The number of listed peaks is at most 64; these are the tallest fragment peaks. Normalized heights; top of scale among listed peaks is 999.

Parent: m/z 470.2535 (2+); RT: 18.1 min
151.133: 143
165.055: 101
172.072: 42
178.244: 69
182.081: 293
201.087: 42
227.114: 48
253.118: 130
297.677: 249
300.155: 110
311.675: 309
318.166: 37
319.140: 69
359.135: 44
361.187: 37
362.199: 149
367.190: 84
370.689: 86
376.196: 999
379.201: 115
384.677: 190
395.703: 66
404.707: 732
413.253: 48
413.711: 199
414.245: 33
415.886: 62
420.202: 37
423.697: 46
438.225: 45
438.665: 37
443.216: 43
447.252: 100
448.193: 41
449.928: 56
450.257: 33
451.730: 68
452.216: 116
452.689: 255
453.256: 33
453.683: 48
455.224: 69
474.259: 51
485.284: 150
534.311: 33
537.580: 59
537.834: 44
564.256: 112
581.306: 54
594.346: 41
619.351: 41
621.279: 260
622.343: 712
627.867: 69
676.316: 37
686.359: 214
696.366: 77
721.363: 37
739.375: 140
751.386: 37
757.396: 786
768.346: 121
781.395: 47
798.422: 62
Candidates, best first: {"SRLGAHEGL": "very strong, 99%"}
Mods: none
Calculated mass: 938.4934 Da
Error: -1.0 ppm
Explained intensity: 40%
Bond coverage: 6 of 8
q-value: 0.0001
Protein's organism: Homo sapiens
Peaks accounted for: 318.17 -> y3, 455.22 -> y4, 696.37 -> y7, 414.25 -> b4, 485.28 -> b5, 622.34 -> b6, 311.68 -> b6++, 751.39 -> b7, 376.20 -> b7++, 404.71 -> b8++, 300.16 -> y3-H2O, 227.11 -> b2-NH3, 367.19 -> b7-H2O++, 395.70 -> b8-H2O++, 594.35 -> a6

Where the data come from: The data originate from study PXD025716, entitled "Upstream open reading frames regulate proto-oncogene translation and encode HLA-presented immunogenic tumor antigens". Biological source: Homo sapiens. Sample conditions: material: CD34-enriched hematopoietic progenitor cells from mobilized blood; clinical group: benign (no hematological malignancy); extract: HLA class I peptides (W6/32 immunoaffinity); method: nano-LC-MS/MS, Orbitrap Fusion Lumos, CID, positive. These are peptides measured without any protease digest. Fragment ions were generated by CID.